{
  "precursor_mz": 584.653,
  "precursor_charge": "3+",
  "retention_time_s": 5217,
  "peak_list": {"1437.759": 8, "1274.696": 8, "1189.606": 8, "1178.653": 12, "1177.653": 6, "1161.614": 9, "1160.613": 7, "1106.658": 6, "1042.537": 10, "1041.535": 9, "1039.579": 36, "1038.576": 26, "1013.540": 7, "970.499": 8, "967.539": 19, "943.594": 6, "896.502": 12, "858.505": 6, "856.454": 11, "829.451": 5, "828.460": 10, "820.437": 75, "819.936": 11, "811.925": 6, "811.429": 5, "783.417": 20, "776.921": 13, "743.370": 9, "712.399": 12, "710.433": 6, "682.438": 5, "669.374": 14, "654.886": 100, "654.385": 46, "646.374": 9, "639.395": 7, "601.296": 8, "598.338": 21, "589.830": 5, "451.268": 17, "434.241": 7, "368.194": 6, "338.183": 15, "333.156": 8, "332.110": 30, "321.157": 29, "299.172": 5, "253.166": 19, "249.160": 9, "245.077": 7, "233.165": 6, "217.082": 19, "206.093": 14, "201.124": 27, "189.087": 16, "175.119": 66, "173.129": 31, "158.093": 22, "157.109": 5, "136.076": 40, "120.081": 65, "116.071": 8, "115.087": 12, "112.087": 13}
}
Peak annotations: y1 at 175.119, y2 at 338.183, y3 at 451.268, y4 at 598.338, y5 at 669.374, y6 at 783.417, y7 at 896.502, y8 at 967.539, y9 at 1038.576, y11²⁺ at 654.385, y14²⁺ at 819.936, b2 at 201.124, b8 at 856.454, y1-H2O at 157.109, y1-NH3 at 158.093, y2-NH3 at 321.157, y3-NH3 at 434.241, y10-NH3 at 1177.653, y14-NH3²⁺ at 811.429, a2 at 173.129, a8 at 828.460, internal SE-CO at 189.087, internal SE at 217.082, internal ED at 245.077, internal ALN at 299.172, internal SED at 332.110, internal NAF at 333.156, R-NH3 immonium at 112.087, F immonium at 120.081, Y immonium at 136.076, y14-NH3²⁺ iso1 at 811.925
Top hit: ISEDLRAALNAFLYR [0.99]
Theoretical neutral mass: 1750.9366 Da | Share of listed intensity explained: 57% | Bond coverage: 12 of 14 | Protein: ATPase family AAA domain-containing protein 3A homolog (bor, Q9VEX6) | Protein positions: 431-445 | Species: Drosophila melanogaster | Measured neutral mass: 1750.937 Da

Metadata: The sample was taken from Drosophila melanogaster. Recorded for this sample: extract: iPOND streptavidin pull-down of EdU-labelled nascent chromatin; multiplexed conditions: EdU pulse and thymidine chase replicates. Digested with trypsin. Fragmentation: HCD.